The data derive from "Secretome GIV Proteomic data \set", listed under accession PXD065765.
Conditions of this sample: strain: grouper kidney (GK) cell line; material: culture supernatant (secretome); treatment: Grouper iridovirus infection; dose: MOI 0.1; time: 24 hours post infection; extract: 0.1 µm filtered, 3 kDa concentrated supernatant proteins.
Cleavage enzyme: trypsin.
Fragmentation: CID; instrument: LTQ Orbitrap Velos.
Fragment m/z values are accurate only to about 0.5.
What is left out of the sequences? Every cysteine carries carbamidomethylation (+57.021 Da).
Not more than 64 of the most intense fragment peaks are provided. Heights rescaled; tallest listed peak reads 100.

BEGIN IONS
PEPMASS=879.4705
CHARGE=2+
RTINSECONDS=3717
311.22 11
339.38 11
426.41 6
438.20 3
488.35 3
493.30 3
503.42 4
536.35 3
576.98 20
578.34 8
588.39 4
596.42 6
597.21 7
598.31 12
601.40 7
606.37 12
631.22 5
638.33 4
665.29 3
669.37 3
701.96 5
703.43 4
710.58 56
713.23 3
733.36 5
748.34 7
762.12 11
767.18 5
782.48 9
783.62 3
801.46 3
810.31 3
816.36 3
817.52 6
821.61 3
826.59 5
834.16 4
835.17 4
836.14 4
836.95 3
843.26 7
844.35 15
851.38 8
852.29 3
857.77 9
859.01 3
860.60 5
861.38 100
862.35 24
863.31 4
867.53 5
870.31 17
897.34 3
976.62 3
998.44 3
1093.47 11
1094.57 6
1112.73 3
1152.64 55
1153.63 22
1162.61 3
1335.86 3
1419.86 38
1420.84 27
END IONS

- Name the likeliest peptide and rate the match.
  APGIPGLPGTDGEGLPGPR
Est. probability: 99%
Competing matches: none in contention

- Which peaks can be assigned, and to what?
  311.22 → y3-H2O or a4
339.38 → b4
426.41 → y4
493.30 → b6
576.98 → y12²⁺
588.39 → b7-H2O
596.42 → y6
606.37 → b7
703.43 → b8
710.58 → y15²⁺
767.18 → y16²⁺
782.48 → y8
783.62 → y8 iso1
844.35 → y18²⁺
861.38 → b10
862.35 → b10 iso1
870.31 → precursor-H2O²⁺
976.62 → b11
998.44 → y10
1152.64 → y12
1153.63 → y12 iso1
1162.61 → b13
1419.86 → y15
1420.84 → y15 iso1

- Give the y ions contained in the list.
  y4, y6, y8, y10, y12, y15, y16 and y18.

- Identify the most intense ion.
  Ion: b10. m/z: 861.38. Corresponds to the first 10 residues (APGIPGLPGT), charge 1+.

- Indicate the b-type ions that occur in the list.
  b4, b6, b7, b8, b10, b11 and b13.

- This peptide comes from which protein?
  Collagen-like protein (GIV63, Q5GAF3), residues 196 to 214.